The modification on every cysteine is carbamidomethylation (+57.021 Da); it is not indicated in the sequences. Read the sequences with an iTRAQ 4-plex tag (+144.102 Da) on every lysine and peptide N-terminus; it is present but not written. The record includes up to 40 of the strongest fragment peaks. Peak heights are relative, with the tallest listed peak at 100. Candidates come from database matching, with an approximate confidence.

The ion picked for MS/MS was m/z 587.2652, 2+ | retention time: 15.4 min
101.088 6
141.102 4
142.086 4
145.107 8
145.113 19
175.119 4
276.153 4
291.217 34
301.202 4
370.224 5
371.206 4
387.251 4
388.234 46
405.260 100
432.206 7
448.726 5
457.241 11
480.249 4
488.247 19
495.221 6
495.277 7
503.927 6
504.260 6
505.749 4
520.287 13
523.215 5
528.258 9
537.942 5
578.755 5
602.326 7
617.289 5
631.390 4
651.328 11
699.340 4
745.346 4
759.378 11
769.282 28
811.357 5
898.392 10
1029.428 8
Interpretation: MSCMDNK (0.99)
Mass error: -6.2 ppm | Share of listed intensity explained: 60% | Protein match: Filamin-A (FLNA, P21333) | Protein's organism: Homo sapiens | Observed mass: 1172.516 Da
Peak annotations: b1 (276.153); y1 (291.217); y2-H2O (387.251); y2-NH3 (388.234); y2 (405.260); a3 (495.221); y3 (520.287); b3 (523.215); prec-NH3(2+) (578.755); y4 (651.328); b5 (769.282); y5 (811.357); y6 (898.392)

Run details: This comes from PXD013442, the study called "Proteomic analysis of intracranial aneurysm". Biological source: Homo sapiens. Conditions of this sample: material: brain vessel tissue; groups in itraq mix: control and three intracranial aneurysm subgroups (pooled). The proteins underwent trypsin digestion. Acquired on LTQ Orbitrap with HCD.